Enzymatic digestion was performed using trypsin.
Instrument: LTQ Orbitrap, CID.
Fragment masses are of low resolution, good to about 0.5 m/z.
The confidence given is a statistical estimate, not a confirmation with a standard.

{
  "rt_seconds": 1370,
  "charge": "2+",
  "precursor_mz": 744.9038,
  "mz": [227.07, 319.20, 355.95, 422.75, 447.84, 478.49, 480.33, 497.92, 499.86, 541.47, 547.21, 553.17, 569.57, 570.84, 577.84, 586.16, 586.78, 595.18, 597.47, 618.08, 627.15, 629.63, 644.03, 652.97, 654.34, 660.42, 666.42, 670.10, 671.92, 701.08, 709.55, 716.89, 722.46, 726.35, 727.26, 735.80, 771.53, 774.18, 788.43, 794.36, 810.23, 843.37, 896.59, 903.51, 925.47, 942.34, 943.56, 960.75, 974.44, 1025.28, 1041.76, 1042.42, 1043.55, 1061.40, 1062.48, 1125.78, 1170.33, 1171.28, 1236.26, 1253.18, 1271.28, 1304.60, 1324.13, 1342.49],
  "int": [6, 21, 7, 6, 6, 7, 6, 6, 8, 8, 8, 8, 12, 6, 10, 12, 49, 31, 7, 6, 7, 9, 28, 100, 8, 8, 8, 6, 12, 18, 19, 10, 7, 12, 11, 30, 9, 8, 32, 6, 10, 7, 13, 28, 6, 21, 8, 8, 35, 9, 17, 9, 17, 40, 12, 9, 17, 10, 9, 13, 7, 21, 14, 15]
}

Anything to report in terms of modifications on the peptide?
No, there is none to report.

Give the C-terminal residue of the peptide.
K, lysine.

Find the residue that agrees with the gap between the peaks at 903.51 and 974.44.
The peaks are 70.93 apart, matching alanine (A) with residue mass 71.04.

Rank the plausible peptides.
ALDQSADKIVETAK 0.99

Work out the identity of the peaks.
652.97 y_12²⁺, 1061.40 y_10, 974.44 y_9, 788.43 y_7, 595.18 y_11²⁺, 735.80 parent-H2O²⁺, 903.51 y_8, 319.20 y_3, 1304.60 y_12, 942.34 b_9, 709.55 y_13²⁺, 701.08 b_7, 1170.33 b_11, 1043.55 y_10-H2O, 1342.49 b_13, 671.92 b_13²⁺, 1062.48 y_10 isotope, 586.16 b_6, 1171.28 b_11 isotope, 547.21 y_5, 660.42 y_6, 925.47 b_9-NH3, 497.92 b_5-NH3

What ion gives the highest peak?
The peak at m/z 652.97 comes from y_12²⁺, that is, the last 12 residues (DQSADKIVETAK), charge 2+.